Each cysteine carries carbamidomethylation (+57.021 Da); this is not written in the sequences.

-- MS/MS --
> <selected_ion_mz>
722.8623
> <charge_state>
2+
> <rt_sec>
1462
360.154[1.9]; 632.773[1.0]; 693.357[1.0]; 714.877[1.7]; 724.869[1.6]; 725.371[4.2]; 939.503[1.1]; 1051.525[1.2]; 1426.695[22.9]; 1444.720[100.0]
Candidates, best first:
1. QTFETLHGAEGVR | uncertain, 60%
Neutral mass: 1443.710 Da
Matched peaks:
* 1444.720 = prec
* 725.371 = y7
* 360.154 = b3-NH3
* 1051.525 = y10-NH3
* 939.503 = y9

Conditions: The specimen is from Caulobacter vibrioides NA1000. Recorded for this sample: strain: NA1000; material: whole cells. Peptides were produced with trypsin as the protease. Measurements were performed with timsTOF Pro as the instrument.